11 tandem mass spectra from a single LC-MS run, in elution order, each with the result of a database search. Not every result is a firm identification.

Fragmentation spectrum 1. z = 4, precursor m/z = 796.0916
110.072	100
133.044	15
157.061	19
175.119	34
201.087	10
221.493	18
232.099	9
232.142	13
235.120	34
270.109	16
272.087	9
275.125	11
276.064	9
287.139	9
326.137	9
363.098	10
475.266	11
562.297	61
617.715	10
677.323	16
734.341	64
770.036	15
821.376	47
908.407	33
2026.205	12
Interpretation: (ac)-ASS(ph)PHQQLLHHHSTEVSC(cam)DSSGDSNSVR [fair]
Fragment matches:
110.072,immonium H
133.044,immonium C(cam)
175.119,y1
201.087,b2
235.120,int. PH
270.109,b3-H3PO4
275.125,int. HH
276.064,int. C(cam)D
363.098,int. SC(cam)D
475.266,y4
562.297,y5
677.323,y6
734.341,y7
821.376,y8
908.407,y9

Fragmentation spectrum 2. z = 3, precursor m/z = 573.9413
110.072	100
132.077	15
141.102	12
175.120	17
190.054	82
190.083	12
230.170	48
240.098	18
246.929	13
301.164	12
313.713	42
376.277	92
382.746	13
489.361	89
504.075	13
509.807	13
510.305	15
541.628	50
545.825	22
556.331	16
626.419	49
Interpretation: (ac)-M(ox)NQTAS(ph)VSHHIK(tmt) [fair]; (ac)-M(ox)NQTASVS(ph)HHIK(tmt) [speculative]
Positional isomers that this scan does not fully resolve.
Fragment matches, taking the likeliest candidate:
110.072,immonium H
190.054,b1
230.170,tag ion
240.098,b2-CH4SO
313.713,y3^2+
376.277,y1
489.361,y2
509.807,y7-H3PO4^2+
510.305,y7-H3PO4^2+ isotope
626.419,y3

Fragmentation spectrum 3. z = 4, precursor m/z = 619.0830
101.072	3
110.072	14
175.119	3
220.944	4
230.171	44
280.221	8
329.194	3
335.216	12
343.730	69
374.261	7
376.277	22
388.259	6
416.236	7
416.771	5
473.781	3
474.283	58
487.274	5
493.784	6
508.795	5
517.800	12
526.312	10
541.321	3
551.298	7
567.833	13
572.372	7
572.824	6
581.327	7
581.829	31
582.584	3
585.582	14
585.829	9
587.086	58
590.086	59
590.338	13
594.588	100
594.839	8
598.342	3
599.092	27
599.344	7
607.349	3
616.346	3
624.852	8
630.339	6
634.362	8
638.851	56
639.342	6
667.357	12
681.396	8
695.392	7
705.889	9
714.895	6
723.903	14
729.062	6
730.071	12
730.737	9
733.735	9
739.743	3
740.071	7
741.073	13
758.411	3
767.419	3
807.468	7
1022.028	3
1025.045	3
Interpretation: (tmt)-K(tmt)STGDSQNLGSSS(ph)PGRK(tmt) [fair]; (tmt)-K(tmt)STGDSQNLGSS(ph)SPGRK(tmt) [speculative]; (tmt)-K(tmt)STGDSQNLGS(ph)SSPGRK(tmt) [speculative]
Positional isomers that this scan does not fully resolve.
Fragment matches, taking the likeliest candidate:
101.072,immonium Q
230.171,tag ion
335.216,y4-NH3^2+
343.730,y4^2+
376.277,y1
388.259,b3^2+
416.771,b4^2+
474.283,b5^2+
493.784,y8-H3PO4^2+
508.795,b6-H2O^2+
517.800,b6^2+
572.372,y3-NH3
572.824,b7-H2O^2+
581.829,b7^2+
594.588,parent-H3PO4^4+
594.839,parent-H3PO4^4+ isotope
607.349,y10-H3PO4^2+
630.339,b8-NH3^2+
638.851,b8^2+
695.392,b9^2+
714.895,b10-H2O^2+
723.903,b10^2+
758.411,b11-H2O^2+
767.419,b11^2+

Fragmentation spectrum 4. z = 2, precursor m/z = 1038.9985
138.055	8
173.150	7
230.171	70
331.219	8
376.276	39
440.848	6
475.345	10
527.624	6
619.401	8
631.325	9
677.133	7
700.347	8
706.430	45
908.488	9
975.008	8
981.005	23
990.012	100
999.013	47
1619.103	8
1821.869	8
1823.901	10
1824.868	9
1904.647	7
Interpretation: (tmt)-TGNES(ph)GSNLSDSGSVK(tmt) [fair]; (tmt)-TGNESGS(ph)NLSDSGSVK(tmt) [speculative]
Positional isomers that this scan does not fully resolve.
Fragment matches, taking the likeliest candidate:
230.171,tag ion
331.219,b1
376.276,y1
475.345,y2
619.401,y4
631.325,b4
700.347,b5-H3PO4
706.430,y5
908.488,y7
990.012,parent-H3PO4^2+

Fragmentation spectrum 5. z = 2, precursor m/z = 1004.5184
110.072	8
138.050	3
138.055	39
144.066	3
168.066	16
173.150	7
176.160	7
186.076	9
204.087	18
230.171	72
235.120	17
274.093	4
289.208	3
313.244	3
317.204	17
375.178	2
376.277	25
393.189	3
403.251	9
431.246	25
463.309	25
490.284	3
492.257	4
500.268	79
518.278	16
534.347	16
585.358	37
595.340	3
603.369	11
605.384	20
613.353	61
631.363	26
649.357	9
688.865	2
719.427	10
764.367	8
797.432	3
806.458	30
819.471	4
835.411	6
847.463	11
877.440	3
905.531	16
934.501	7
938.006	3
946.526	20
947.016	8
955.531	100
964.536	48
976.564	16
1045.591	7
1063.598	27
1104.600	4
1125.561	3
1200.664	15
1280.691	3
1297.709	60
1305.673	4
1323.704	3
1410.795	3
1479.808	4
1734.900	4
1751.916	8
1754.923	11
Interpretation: (tmt)-SNS(ph)LPHSAVSNAASK(tmt) [firm]
Fragment matches:
110.072,immonium H
230.171,tag ion
235.120,int. PH
289.208,a1
317.204,b1
376.277,y1
393.189,int. PHSA
403.251,a2
431.246,b2
463.309,y2
492.257,int. PHSAV
500.268,b3-H3PO4
534.347,y3
605.384,y4
613.353,b4-H3PO4
649.357,y11^2+
688.865,b12-H3PO4^2+
719.427,y5
764.367,b13-H2O^2+
797.432,y14-H3PO4^2+
806.458,y6
847.463,b6-H3PO4
905.531,y7
934.501,b7-H3PO4
955.531,parent-H3PO4^2+
976.564,y8
1045.591,y9-H2O
1063.598,y9
1104.600,b9-H3PO4
1200.664,y10
1280.691,y11-NH3
1297.709,y11
1305.673,b11-H3PO4
1410.795,y12
1479.808,y13-H3PO4

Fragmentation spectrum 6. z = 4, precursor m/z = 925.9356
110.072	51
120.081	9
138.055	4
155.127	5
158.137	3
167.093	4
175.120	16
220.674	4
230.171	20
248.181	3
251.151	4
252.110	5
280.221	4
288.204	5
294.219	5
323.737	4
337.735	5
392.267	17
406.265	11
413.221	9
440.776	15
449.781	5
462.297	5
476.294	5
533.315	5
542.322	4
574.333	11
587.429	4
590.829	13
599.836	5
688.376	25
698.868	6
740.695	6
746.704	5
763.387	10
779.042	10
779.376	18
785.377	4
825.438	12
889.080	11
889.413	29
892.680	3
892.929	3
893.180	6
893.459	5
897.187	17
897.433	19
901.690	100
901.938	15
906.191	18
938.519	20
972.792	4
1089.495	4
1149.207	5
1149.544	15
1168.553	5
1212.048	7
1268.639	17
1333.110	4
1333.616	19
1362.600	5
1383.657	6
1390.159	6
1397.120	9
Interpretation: (tmt)-K(tmt)SHS(ph)ANDSEEFFREDDSGADLHNATNLR [good]; (tmt)-K(tmt)S(ph)HSANDSEEFFREDDSGADLHNATNLR [speculative]
Positional isomers that this scan does not fully resolve.
Fragment matches, taking the likeliest candidate:
110.072,immonium H
120.081,immonium F
175.120,y1
230.171,tag ion
288.204,y2
294.219,b1^2+
337.735,b2^2+
406.265,b3^2+
413.221,y7^2+
440.776,b4-H3PO4^2+
476.294,b5-H3PO4^2+
533.315,b6-H3PO4^2+
574.333,y5
587.429,b1
590.829,b7-H3PO4^2+
688.376,y6
698.868,b9-H3PO4^2+
763.387,b10-H3PO4^2+
825.438,y7
938.519,y8
1212.048,y21^2+
1268.639,y12
1333.110,b20-H3PO4^2+
1383.657,y13

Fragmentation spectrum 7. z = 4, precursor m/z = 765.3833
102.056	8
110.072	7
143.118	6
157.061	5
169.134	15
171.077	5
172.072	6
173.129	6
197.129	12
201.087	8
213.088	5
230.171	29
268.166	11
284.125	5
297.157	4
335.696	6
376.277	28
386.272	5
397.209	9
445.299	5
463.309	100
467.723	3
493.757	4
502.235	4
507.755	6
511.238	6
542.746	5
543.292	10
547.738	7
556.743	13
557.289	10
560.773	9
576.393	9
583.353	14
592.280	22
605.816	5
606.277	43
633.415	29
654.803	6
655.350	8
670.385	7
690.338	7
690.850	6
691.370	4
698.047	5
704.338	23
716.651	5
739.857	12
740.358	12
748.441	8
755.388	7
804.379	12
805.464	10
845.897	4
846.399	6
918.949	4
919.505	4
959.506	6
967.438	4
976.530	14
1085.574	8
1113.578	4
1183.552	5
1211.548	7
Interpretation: (tmt)-RQSS(ph)PSC(cam)VPVAETSSSIGNGDGISK(tmt) [fair]; (tmt)-RQS(ph)SPSC(cam)VPVAETSSSIGNGDGISK(tmt) [speculative]
Positional isomers that this scan does not fully resolve.
Fragment matches, taking the likeliest candidate:
102.056,immonium E
169.134,int. VP-CO
172.072,int. GN
197.129,int. VP
201.087,int. AE
230.171,tag ion
268.166,int. PVA
335.696,b4-H3PO4^2+
376.277,y1
386.272,b1
397.209,int. PVAE
445.299,y2-H2O
463.309,y2
467.723,b6-H2O^2+
507.755,b7-H3PO4^2+
547.738,b7-H2O^2+
556.743,b7^2+
557.289,b8-H3PO4^2+
576.393,y3
583.353,b3-H2O
605.816,b9-H3PO4^2+
606.277,b8^2+
633.415,y4
654.803,b9^2+
655.350,b10-H3PO4^2+
670.385,b4-H3PO4
704.338,b10^2+
739.857,b11^2+
740.358,b11^2+ isotope
748.441,y5
755.388,b12-H3PO4^2+
804.379,b12^2+
805.464,y6
845.897,b13-H2O^2+
846.399,b13-H2O^2+ isotope
919.505,y7
959.506,y8-NH3
976.530,y8
1113.578,b8-H3PO4
1183.552,a8
1211.548,b8

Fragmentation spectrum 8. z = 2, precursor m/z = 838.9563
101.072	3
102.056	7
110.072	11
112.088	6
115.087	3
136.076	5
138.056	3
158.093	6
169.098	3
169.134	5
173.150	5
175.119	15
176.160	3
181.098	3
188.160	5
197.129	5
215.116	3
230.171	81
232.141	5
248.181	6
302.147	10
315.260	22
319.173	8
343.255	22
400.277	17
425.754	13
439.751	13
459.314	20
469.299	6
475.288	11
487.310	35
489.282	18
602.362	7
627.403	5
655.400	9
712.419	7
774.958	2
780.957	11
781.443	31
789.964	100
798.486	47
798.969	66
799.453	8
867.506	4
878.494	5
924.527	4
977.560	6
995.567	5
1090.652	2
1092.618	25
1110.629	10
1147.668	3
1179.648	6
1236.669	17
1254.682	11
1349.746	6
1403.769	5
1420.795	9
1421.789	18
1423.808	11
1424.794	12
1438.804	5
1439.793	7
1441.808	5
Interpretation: (tmt)-LGSPAGS(ph)PVLGISGR [firm]
Fragment matches:
112.088,immonium R-NH3
158.093,y1-NH3
169.098,int. PA
169.134,int. PV-CO
175.119,y1
197.129,int. PV
215.116,y2-NH3
230.171,tag ion
232.141,y2
302.147,y3-NH3
315.260,a1
319.173,y3
343.255,b1
400.277,b2
459.314,a3
469.299,b3-H2O
487.310,b3
489.282,y5
602.362,y6
627.403,a5
655.400,b5
712.419,b6
781.443,b7-H3PO4
789.964,parent-H3PO4^2+
798.486,y8
867.506,y9-H3PO4
878.494,b8-H3PO4
924.527,y10-H3PO4
977.560,b9-H3PO4
995.567,y11-H3PO4
1090.652,b10-H3PO4
1092.618,y12-H3PO4
1147.668,b11-H3PO4
1179.648,y13-H3PO4
1236.669,y14-H3PO4

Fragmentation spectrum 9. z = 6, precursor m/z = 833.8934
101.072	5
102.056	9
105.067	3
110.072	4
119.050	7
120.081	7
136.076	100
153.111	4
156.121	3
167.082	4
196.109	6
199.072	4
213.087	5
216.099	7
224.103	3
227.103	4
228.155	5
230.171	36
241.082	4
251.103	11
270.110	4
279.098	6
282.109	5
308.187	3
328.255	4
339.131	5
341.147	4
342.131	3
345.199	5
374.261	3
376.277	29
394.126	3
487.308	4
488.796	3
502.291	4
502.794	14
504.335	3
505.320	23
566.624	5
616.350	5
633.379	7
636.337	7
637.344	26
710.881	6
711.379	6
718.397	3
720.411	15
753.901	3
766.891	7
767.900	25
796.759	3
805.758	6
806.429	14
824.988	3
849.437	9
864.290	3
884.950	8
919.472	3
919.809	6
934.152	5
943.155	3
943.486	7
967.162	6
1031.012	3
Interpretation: (tmt)-DSGGK(tmt)TPGDFNYAYQK(tmt)PENAAGS(ph)PDEEDYDYESQEK(tmt) [speculative]; (tmt)-DSGGK(tmt)TPGDFNYAYQK(tmt)PENAAGSPDEEDYDY(ph)ESQEK(tmt) [speculative]; (tmt)-DSGGK(tmt)TPGDFNYAYQK(tmt)PENAAGSPDEEDY(ph)DYESQEK(tmt) [speculative]; (tmt)-DSGGK(tmt)TPGDFNYAY(ph)QK(tmt)PENAAGSPDEEDYDYESQEK(tmt) [speculative]
Positional isomers that this scan does not fully resolve.
Fragment matches, taking the likeliest candidate:
101.072,immonium Q
102.056,immonium E
120.081,immonium F
136.076,immonium Y
213.087,int. PD
216.099,int. SQ
227.103,int. PE
230.171,tag ion
251.103,int. DY-CO
270.110,int. PGD
279.098,int. DY
308.187,y3-H2O^2+
341.147,int. PEN
342.131,int. PDE
345.199,b1
376.277,y1
394.126,int. DYD
487.308,y2-H2O
502.794,b6^2+
505.320,y2
616.350,y3-NH3
633.379,y3
637.344,b9^2+
710.881,b10^2+
711.379,b10^2+ isotope
720.411,y4
767.900,b11^2+
806.429,b16^3+
884.950,b13^2+
919.809,b19^3+
943.486,b20^3+
967.162,b21^3+

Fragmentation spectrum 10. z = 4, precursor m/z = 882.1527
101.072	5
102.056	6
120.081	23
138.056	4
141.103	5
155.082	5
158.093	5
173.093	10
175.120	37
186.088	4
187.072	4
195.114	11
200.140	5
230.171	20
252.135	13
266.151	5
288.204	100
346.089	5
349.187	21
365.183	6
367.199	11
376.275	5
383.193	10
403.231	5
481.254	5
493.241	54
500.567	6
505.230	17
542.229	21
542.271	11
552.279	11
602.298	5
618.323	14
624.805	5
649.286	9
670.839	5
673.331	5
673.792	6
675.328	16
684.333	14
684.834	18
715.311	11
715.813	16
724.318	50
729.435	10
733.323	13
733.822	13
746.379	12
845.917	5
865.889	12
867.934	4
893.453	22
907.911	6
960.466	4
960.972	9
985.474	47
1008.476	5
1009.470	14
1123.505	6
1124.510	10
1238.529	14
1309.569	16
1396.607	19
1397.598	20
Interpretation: (tmt)-C(cam)DGSPRT(ph)PPSTPPATANLSADDDFQNTDLR [good]; (tmt)-C(cam)DGS(ph)PRTPPSTPPATANLSADDDFQNTDLR [speculative]
Positional isomers that this scan does not fully resolve.
Fragment matches, taking the likeliest candidate:
101.072,immonium Q
120.081,immonium F
155.082,int. AT-H2O
158.093,y1-NH3
173.093,int. AT
175.120,y1
186.088,int. AN
187.072,int. AD
195.114,int. PP
230.171,tag ion
266.151,int. PPA
288.204,y2
346.089,int. DDD
365.183,y6-NH3^2+
367.199,int. TPPA
383.193,int. PPST
403.231,y3
493.241,b7-H3PO4^2+
505.230,b2
542.229,b7^2+
552.279,int. PPATAN
618.323,y5
649.286,b4
673.792,b10-H2O^2+
684.333,b11-H3PO4^2+
684.834,b11-H3PO4^2+ isotope
724.318,b11-H2O^2+
733.323,b11^2+
733.822,b11^2+ isotope
746.379,y6
865.889,b14^2+
893.453,y7
907.911,b15-NH3^2+
985.474,b7-H3PO4
1008.476,y8
1123.505,y9
1238.529,y10
1309.569,y11
1396.607,y12

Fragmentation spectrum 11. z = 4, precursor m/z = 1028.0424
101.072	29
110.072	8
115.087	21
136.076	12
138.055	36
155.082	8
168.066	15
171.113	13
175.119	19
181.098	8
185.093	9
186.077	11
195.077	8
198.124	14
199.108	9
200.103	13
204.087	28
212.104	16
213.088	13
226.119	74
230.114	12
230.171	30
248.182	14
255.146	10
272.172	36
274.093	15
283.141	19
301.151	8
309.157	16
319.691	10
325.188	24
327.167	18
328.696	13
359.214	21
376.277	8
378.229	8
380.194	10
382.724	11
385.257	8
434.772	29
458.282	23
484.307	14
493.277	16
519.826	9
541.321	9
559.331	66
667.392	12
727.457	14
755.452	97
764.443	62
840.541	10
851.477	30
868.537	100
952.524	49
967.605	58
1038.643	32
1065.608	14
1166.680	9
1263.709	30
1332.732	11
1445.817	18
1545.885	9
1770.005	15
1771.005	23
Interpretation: (tmt)-EVTPVLVAQTQSSGPQTSTTPQVLS(ph)PTITSPPNALPR [firm]
Fragment matches:
101.072,immonium Q
155.082,int. GP
171.113,int. VA
175.119,y1
181.098,int. TP-H2O
185.093,int. SP
198.124,int. PQ-CO
199.108,int. TP
200.103,int. AQ
212.104,int. PN
226.119,int. PQ
230.114,int. QT
230.171,tag ion
255.146,y2-NH3
272.172,y2
283.141,int. GPQ
301.151,int. AQT
309.157,int. PPN
325.188,int. PQV
327.167,int. PQT
359.214,b1
380.194,int. PPNA
382.724,y7^2+
385.257,y3
458.282,b2
493.277,int. PPNAL
541.321,b3-H2O
559.331,b3
667.392,y6
727.457,a5
755.452,b5
764.443,y7
840.541,a6
851.477,y8
868.537,b6
952.524,y9
967.605,b7
1038.643,b8
1065.608,y10
1263.709,y12
1332.732,y13-H3PO4
1445.817,y14-H3PO4
1770.005,y17-H3PO4
1771.005,y17-H3PO4 isotope

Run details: The sample was obtained from Mus musculus. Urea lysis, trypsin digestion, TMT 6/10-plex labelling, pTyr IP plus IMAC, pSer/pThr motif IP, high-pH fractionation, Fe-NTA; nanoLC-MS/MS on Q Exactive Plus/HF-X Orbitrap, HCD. Recorded for this sample: method: TMT labelled, phosphopeptide enrichment, LC-MS/MS. Cleavage enzyme: trypsin. Dissociation method: HCD.